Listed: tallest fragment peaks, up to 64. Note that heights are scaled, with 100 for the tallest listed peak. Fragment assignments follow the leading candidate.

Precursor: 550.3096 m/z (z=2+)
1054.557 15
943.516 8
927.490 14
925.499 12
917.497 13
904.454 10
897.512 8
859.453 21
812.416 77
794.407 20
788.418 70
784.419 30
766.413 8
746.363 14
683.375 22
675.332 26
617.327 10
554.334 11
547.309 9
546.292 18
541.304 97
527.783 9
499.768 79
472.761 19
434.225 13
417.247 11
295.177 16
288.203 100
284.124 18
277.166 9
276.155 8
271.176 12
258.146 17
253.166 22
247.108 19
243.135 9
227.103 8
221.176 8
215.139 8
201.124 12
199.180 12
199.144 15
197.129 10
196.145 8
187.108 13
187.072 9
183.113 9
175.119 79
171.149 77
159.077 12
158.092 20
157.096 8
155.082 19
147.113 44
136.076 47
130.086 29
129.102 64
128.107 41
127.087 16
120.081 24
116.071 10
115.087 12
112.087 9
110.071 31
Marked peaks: y1 at 175.119; y2 at 288.203; y3 at 417.247; y4 at 546.292; y5 at 675.332; y6 at 788.418; y7^2 at 472.761; b4 at 554.334; b5 at 683.375; b6 at 812.416; b7 at 925.499; y1-NH3 at 158.092; y2-NH3 at 271.176; y7-NH3 at 927.490; b2-NH3 at 295.177; b6-H2O at 794.407; a1 at 128.107; a6 at 784.419; parent-H2O^2 at 541.304; IE-CO internal at 215.139; IE internal at 243.135; R-NH3 immonium at 112.087
Peptide call: (+42.01)-LRIEEEIR (prob. 0.90)
Modified residues: acetylation on the N-terminus; Chemical formula: C47H82N14O16; Precursor error: +1.2 ppm; Matched intensity: 47%; Backbone bonds with an ion: 7 of 7; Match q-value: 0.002; From protein: Plectin (PLEC, Q15149); Taxon: Homo sapiens; Order not shown by the fragments: none

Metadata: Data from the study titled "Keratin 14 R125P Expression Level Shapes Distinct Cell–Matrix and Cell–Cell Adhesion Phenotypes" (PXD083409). The origin of the sample is Homo sapiens. enzyme=trypsin. Instrument of acquisition: Q Exactive HF.